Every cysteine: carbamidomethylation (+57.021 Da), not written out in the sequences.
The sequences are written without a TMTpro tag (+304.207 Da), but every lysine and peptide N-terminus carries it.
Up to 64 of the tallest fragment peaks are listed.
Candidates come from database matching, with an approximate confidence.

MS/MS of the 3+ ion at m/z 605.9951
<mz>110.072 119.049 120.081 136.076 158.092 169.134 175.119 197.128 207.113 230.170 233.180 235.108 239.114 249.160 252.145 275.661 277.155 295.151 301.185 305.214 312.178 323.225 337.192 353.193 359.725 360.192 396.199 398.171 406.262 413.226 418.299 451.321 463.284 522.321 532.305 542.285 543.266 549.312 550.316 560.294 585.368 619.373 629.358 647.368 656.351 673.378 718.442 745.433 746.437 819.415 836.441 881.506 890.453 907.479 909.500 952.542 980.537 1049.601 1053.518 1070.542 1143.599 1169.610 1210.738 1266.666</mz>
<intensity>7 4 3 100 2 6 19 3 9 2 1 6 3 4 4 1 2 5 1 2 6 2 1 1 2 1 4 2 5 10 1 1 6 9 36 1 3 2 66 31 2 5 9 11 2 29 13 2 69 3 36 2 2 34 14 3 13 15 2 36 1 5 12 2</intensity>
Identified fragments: 175.119 is y1, 312.178 is y2, 413.226 is y3, 560.294 is y4, 673.378 is y5, 337.192 is y5²⁺, 836.441 is y6, 907.479 is y7, 1070.542 is y8, 1169.610 is y9, 1266.666 is y10, 406.262 is b1, 463.284 is b2, 550.316 is b3, 647.368 is b4, 746.437 is b5, 909.500 is b6, 980.537 is b7, 1143.599 is b8, 158.092 is y1-NH3, 295.151 is y2-NH3, 396.199 is y3-NH3, 542.285 is y4-H2O, 543.266 is y4-NH3, 656.351 is y5-NH3, 819.415 is y6-NH3, 890.453 is y7-NH3, 1053.518 is y8-NH3, 532.305 is b3-H2O, 629.358 is b4-H2O, 522.321 is a3, 619.373 is a4, 718.442 is a5, 881.506 is a6, 952.542 is a7, 169.134 is internal PV-CO, 197.128 is internal PV, 207.113 is internal YA-CO, 235.108 is internal YA, 239.114 is internal TH, 249.160 is internal YL-CO, 277.155 is internal YL, 360.192 is internal PVY, 398.171 is internal YAY, 110.072 is imm. H, 120.081 is imm. F, 136.076 is imm. Y, 305.214 is whole tag
Proposed sequence: TGSPVYAYLFTHR
Match confidence: 0.99
Close rivals: nothing close
Mods: only the fixed ones
Mass error: -0.3 ppm
Explained intensity: 92%
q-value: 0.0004
Source protein: Carboxylic ester hydrolase (LOC103053034, A0A9F2RCQ7)
Protein's organism: Python bivittatus
Observed mass: 1814.963 Da

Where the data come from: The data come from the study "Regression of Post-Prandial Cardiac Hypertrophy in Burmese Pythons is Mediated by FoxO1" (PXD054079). In terms of species, the sample is from Python bivittatus. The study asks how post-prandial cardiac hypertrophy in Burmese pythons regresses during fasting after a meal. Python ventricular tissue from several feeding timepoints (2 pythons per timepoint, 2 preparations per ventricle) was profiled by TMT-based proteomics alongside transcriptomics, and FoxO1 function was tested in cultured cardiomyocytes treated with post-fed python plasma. Conditions of this sample: material: heart ventricle tissue; mixed: pooled feeding timepoints (TMT multiplex). The protease used was trypsin. For these measurements the instrument was Q Exactive HF-X. Fragment peaks have been charge-reduced to 1+ wherever their charge could be determined.